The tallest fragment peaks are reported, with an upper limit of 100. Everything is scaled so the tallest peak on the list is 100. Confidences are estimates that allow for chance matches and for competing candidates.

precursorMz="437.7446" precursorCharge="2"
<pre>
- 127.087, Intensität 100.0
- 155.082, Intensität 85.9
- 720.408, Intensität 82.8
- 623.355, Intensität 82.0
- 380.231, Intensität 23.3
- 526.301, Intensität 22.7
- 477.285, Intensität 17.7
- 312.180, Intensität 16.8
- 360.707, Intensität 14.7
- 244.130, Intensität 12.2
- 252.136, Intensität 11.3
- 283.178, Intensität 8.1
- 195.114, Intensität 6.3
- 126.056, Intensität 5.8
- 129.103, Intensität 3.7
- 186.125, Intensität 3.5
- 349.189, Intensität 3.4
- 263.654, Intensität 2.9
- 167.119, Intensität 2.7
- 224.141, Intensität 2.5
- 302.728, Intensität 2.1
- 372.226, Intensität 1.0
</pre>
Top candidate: GPPPPGQPK (98%)
Modified residues: none
Molecular formula: C40H63N11O11
Intensity explained: 86%
Cleavages seen: 4 of 8
Observed mass: 873.475 Da
Stretches of unproven order: G1-P2, P5-G6, Q7-K9
Identified fragments:
- a2, 127.087
- b2, 155.082
- y7, 720.408
- y6, 623.355
- y5, 526.301
- y6++, 312.180
- y7++, 360.707
- b3, 252.136
- int. PP, 195.114
- y1-H2O, 129.103
- b4, 349.189
- y5++, 263.654
- int. PP-CO, 167.119
- a3, 224.141
- y3, 372.226

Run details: Sample from Homo sapiens. Recorded for this sample: material: saliva; clinical group: healthy. Fragmentation | HCD.